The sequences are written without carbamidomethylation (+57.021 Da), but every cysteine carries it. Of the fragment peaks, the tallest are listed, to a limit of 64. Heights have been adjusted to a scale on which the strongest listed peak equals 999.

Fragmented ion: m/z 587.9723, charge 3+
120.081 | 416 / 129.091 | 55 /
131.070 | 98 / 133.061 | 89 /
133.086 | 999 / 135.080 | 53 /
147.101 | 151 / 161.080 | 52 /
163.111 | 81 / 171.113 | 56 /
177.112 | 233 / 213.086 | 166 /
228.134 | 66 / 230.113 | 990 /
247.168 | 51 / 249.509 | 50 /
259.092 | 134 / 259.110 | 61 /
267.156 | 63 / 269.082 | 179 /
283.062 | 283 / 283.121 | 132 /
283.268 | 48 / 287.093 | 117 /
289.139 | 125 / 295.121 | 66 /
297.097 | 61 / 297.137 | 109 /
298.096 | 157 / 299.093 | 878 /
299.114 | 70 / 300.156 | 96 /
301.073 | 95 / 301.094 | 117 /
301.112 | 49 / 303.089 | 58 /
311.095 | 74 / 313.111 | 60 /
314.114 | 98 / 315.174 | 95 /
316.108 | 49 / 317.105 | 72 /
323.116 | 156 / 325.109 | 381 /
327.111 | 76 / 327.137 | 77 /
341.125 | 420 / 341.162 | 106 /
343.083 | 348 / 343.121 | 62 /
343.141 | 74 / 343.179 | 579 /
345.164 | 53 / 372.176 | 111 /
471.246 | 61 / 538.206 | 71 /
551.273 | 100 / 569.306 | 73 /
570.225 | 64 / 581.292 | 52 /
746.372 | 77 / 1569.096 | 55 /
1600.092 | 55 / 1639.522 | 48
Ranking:
- EEIVQFFQGLEIVPN - 0.90
PTMs: none
Chemical formula: C82H124N18O25
Intensity explained: 22%
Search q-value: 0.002
Protein: Heterogeneous nuclear ribonucleoprotein H3 (HNRNPH3, P31942)
Protein positions: 30-44
Protein's organism: Homo sapiens
Neutral mass: 1760.895 Da
Peptide ends: one end was not made by the enzyme
Stretches of unproven order: Q5-F6, F7-V13
Fragment annotation: 120.08 [imm. F] | 133.06 [y1] | 213.09 [y2-NH3] | 230.11 [y2] | 259.09 [b2] | 300.16 [int. GLE] | 372.18 [b3] | 471.25 [b4] | 581.29 [b5-H2O] | 746.37 [b6]

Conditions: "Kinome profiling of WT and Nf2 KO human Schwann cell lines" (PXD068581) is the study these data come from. Taxonomy: Homo sapiens. Recorded for this sample: strain: hTERT ipn02.3 2lambda Schwann cell line; material: cultured Schwann cells; genotype: NF2 knockout; clone: NF2 knockout clone 3; medium: DMEM with 10% fetal bovine serum; extract: multiplexed kinase inhibitor bead (MIB) enrichment. Protease used: trypsin. The instrument was Q Exactive HF, and the fragmentation method was HCD.